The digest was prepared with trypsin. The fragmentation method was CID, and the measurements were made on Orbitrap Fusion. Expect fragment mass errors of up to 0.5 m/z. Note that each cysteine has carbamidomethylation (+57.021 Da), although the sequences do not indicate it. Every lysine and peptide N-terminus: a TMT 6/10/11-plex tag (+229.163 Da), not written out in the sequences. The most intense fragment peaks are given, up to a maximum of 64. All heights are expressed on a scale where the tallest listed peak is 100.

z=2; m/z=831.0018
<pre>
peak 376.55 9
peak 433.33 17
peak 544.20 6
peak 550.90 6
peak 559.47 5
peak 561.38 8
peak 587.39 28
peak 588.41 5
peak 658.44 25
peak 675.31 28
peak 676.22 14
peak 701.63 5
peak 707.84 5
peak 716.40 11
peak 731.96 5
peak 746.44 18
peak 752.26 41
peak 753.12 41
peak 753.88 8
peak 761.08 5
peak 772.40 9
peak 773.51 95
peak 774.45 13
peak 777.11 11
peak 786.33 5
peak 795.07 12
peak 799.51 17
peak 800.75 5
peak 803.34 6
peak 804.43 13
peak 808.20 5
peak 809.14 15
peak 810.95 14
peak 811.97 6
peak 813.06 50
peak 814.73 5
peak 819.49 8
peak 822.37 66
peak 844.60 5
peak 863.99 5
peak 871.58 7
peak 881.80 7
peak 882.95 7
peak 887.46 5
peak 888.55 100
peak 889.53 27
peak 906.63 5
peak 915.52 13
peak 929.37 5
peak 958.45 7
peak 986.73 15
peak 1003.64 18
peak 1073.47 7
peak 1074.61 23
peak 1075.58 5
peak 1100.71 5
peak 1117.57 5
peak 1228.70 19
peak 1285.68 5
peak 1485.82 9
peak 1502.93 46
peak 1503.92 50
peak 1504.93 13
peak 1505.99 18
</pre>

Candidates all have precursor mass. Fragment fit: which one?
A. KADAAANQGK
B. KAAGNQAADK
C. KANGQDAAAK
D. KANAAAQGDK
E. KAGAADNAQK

Option A.

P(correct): 99%
Annotation:
888.55: y_7
773.51: b_3
822.37: p-H2O++
675.31: y_4
587.39: b_1
889.53: y_7 iso1
658.44: b_2
1074.61: y_9
1228.70: b_8
746.44: y_5
1003.64: y_8
433.33: y_2
799.51: y_6-H2O
986.73: b_6
676.22: y_4 iso1
774.45: b_3 iso1
915.52: b_5
561.38: y_3
871.58: y_7-NH3
550.90: b_7++
1100.71: b_7
559.47: a_1
1285.68: b_9
844.60: b_4
588.41: b_1 iso1
1075.58: y_9 iso1